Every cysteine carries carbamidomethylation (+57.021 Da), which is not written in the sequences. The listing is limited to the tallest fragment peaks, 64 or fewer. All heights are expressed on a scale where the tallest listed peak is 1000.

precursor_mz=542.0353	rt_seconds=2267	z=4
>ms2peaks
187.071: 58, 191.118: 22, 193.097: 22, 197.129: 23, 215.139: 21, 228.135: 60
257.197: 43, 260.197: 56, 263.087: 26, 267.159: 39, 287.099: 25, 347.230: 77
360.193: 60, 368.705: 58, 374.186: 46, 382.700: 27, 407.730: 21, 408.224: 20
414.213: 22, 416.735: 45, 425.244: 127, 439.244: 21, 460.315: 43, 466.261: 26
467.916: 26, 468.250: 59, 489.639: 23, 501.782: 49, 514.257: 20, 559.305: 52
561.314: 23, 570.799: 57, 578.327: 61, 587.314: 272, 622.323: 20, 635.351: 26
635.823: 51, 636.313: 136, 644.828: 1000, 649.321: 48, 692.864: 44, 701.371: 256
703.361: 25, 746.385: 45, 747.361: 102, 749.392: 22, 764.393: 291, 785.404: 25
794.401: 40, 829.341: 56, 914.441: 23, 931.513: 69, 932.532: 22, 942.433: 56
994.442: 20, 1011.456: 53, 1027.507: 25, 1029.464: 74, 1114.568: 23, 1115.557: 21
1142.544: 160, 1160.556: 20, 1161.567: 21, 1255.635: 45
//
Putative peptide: KKTGYGELN(+0.98)GNAGEREISLK [0.98]
Calculated monoisotopic mass: 2164.1124 Da
Bonds covered: 11 of 19
Organism: Homo sapiens
Measured neutral mass: 2164.112 Da
Order not shown by the fragments: T3-Y5, G10-N11, G13-E16, L19-K20
Fragment assignments: 644.828 y12(2+), 764.393 b7, 587.314 y11(2+), 701.371 y13(2+), 636.313 y12-17(2+), 747.361 b7-17, 347.230 y3, 931.513 y8, 578.327 b5, 187.071 int GE, 260.197 y2, 635.823 y12-18(2+), 501.782 y9(2+), 374.186 b7-17(2+), 746.385 b7-18, 460.315 y4, 257.197 b2, 794.401 y15(2+), 382.700 b7(2+), 635.351 b6, 466.261 y8(2+), 467.916 y13(3+), 785.404 y15-18(2+), 287.099 int N(+0.98)GN, 439.244 b8(2+)

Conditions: Sample source (organism): Homo sapiens. Cleaved with trypsin. Fragmentation = HCD.